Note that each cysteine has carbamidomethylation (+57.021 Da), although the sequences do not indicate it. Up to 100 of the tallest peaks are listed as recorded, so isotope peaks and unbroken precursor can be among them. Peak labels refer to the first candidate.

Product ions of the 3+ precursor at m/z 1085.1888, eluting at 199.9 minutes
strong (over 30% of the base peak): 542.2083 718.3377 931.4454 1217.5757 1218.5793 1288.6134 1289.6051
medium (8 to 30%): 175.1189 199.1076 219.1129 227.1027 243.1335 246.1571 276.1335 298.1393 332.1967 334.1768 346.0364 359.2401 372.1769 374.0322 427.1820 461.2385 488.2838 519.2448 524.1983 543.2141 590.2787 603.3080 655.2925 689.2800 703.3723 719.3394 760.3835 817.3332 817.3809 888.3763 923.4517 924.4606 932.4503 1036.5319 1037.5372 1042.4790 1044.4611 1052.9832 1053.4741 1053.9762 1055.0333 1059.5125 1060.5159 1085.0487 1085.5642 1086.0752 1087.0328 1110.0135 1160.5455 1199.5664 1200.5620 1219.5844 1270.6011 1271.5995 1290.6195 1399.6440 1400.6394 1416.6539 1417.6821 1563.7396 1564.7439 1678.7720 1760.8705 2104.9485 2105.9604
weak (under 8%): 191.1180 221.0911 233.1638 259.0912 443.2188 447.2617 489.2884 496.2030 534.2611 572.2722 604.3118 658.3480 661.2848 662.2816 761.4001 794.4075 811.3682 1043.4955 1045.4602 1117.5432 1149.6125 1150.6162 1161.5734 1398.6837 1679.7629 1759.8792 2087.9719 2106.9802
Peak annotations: 1217.5757 y11, 1288.6134 y12, 1218.5793 y11 13C, 542.2083 internal PEAED, 931.4454 y8, 718.3377 y6, 603.3080 y5, 488.2838 y4, 923.4517 b8, 1416.6539 y13, 298.1393 internal PEA, 427.1820 internal PEAE, 227.1027 internal PE, 1059.5125 y9, 1052.9832 y19^2+, 175.1189 y1, 334.1768 internal IGY, 1160.5455 y10, 1036.5319 b9, 590.2787 b5, 372.1769 internal LEE, 932.4503 y8 13C, 1044.4611 y19-NH3^2+, 1563.7396 y14, 246.1571 y2, 1399.6440 y13-NH3, 359.2401 y3, 219.1129 b2, 1219.5844 y11 13C2, 243.1335 internal LE, 332.1967 b3, 924.4606 b8 13C, 1037.5372 b9 13C, 1042.4790 y9-NH3, 719.3394 y6 13C, 1678.7720 y15, 461.2385 b4, 2104.9485 y19, 1199.5664 y11-H2O, 1400.6394 y13-NH3 13C, 1200.5620 y11-H2O 13C, 1270.6011 y12-H2O, 760.3835 b7, 1564.7439 y14 13C, 2105.9604 y19 13C, 703.3723 b6, 1271.5995 y12-H2O 13C, 543.2141 internal PEAED 13C, 199.1076 internal PE-CO, 689.2800 internal PEAEDF, 519.2448 internal FLEE, 1060.5159 y9 13C, 276.1335 internal FQ, 604.3118 y5 13C, 191.1180 a2, 259.0912 internal EE, 1149.6125 b10, 1398.6837 y13-H2O, 1150.6162 b10 13C, 447.2617 internal IGYL, 221.0911 internal GY, 572.2722 b5-H2O, 2106.9802 y19 13C2, 1679.7629 y15 13C, 489.2884 y4 13C
Matches:
  AFLEEIGYLLPEAEDFQAGTQNVDDEIAR, 99%
Precursor mass error: -0.5 ppm; Matched intensity: 75%; Cleavages seen: 23 of 28; Source protein: Malate synthase G (glcB, Q9I636); Residues: 83-111; Neutral mass: 3252.545 Da

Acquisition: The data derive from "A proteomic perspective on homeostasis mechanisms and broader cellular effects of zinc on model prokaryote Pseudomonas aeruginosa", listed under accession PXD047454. Species: Pseudomonas aeruginosa PAO1. Experimental condition: material: cells; medium: M9 minimal medium; time: 16 h (mid-log phase). The peptides result from digestion with trypsin. Instrument of acquisition: Q Exactive.